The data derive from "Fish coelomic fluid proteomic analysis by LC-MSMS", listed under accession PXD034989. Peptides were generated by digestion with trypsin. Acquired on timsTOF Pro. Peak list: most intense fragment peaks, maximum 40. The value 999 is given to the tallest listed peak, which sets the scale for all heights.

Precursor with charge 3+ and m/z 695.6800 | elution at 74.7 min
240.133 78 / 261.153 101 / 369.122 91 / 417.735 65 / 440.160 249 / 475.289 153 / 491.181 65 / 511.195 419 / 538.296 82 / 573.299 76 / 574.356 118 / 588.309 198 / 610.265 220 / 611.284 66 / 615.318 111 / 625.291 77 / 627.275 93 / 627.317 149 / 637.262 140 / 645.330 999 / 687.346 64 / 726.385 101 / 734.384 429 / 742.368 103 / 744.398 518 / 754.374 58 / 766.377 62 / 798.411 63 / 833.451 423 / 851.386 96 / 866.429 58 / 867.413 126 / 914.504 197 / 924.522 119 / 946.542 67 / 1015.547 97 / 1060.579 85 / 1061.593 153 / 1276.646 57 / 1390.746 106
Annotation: 261.15 y2 +NK, 475.29 y4 +TI, 574.36 y5 +V, 734.38 y6 +C[Carbamidomethyl], 833.45 y7 +V, 946.54 y8 +L, 1060.58 y10 +GG, 1276.65 y12 +SE, 369.12 b3 +[Gln->pyro-Glu]-QC[Carbamidomethyl]P, 440.16 b4 +A, 511.20 b5 +A, 610.27 b6 +V, 240.13 internal PAA, 538.30 internal PAAVAQ
Sequence: [Gln->pyro-Glu]-QC[Carbamidomethyl]PAAVAQSEGGLVC[Carbamidomethyl]VTINK
Reliability: 99%
PTMs: cyclisation to pyroglutamate on the N-terminus, carbamidomethylation on C2 and carbamidomethylation on C15
Formula: C87H145N25O30S2
Error: +7.2 ppm
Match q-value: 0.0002
Residues whose order the peaks leave open: Q1-P3, A7-Q8, S9-E10, T17-I18, N19-K20
Apparently also in the isolation window: EYNTFITAETGLVGSSPAAR, charge 3, m/z 695.35; its peaks: 588.31 y6, 645.33 y7, 744.40 y8, 914.50 y10, 1015.55 y11